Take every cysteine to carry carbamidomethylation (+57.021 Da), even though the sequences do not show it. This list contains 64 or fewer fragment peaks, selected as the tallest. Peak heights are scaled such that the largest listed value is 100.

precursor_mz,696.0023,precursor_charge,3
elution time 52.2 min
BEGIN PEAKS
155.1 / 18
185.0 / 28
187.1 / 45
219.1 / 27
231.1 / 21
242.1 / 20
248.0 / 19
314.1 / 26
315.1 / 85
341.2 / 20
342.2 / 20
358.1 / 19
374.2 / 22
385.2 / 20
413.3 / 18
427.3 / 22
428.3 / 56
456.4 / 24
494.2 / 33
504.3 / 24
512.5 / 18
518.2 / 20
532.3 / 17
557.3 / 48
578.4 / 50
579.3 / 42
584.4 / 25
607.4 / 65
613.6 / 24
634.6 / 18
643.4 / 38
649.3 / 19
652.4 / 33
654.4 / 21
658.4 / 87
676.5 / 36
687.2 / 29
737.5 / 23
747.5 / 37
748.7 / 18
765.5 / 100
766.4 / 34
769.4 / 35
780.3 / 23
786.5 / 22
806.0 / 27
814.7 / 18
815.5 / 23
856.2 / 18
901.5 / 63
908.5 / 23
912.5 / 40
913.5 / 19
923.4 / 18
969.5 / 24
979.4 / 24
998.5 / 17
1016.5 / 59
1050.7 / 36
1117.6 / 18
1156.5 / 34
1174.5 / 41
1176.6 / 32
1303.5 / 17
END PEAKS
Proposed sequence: K(+8)EDLISAFGTDDQTEICK(+8) (high, 99%)
Modifications: a heavy SILAC label on K1 and a heavy SILAC label on K18 | Calculated monoisotopic mass: 2084.9907 Da | Bonds covered: 12 of 17 | Source protein: Ribosome maturation protein SBDS (SBDS, Q9Y3A5)
Ion assignments: 155.1 is y_1 | 315.1 is y_2 | 428.3 is y_3 | 557.3 is y_4 | 658.4 is y_5 | 786.5 is y_6 | 901.5 is y_7 | 1016.5 is y_8 | 1117.6 is y_9 | 1174.5 is y_10 | 494.2 is b_4 | 248.0 is b_4^2+ | 607.4 is b_5 | 912.5 is b_8 | 969.5 is b_9 | 769.4 is y_6-NH3 | 998.5 is y_8-H2O | 676.5 is b_6-H2O | 747.5 is b_7-H2O | 584.4 is b_11-H2O^2+ | 737.5 is a_7 | 765.5 is b_7 or b_14^2+ | 913.5 is b_8 iso1

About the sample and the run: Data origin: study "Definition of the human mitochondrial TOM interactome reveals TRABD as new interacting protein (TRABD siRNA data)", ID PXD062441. The material is from Homo sapiens. Recorded for this sample: strain: HEK293 Flp-In T-REx; material: whole cell lysate; medium: SILAC DMEM high glucose with 10% dialyzed FBS; time: 72 h after siRNA transfection; silac mix: TRABD siRNA versus non-targeting siRNA. Protease: trypsin. For these measurements the instrument was Orbitrap Ascend and fragmentation was done by HCD. The fragment scans are low resolution (about ±0.5 m/z).